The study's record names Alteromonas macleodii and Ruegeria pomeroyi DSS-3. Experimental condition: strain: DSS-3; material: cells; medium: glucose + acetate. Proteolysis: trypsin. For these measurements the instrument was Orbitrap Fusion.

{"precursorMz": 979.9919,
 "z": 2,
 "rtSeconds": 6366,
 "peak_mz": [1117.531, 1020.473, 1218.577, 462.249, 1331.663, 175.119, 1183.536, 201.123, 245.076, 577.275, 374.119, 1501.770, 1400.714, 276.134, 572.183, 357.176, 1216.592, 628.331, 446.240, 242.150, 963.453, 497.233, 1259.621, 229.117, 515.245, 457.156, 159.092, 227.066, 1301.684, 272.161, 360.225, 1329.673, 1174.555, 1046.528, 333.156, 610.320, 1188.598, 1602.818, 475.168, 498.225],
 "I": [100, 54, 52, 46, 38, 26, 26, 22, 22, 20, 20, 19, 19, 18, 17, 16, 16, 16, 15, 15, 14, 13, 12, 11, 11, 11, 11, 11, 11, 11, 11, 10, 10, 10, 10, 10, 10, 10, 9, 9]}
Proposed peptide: DLQTGLLTPSQIDDGMVR [almost certain]
Mods: none
Elemental formula: C82H139N23O30S
Share of listed intensity explained: 63%
Bond coverage: 11 of 17
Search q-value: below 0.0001
Stretches of unproven order: D1-L2, S10-D13, G15-V17
Explained peaks:
175.119: y1
462.249: y4
577.275: y5
1020.473: y9
1117.531: y10
1218.577: y11
1331.663: y12
1501.770: y14
1602.818: y15
229.117: b2
357.176: b3
515.245: b5
628.331: b6
497.233: b5-H2O
498.225: b5-NH3
610.320: b6-H2O
201.123: a2
242.150: LQ internal
272.161: TGL internal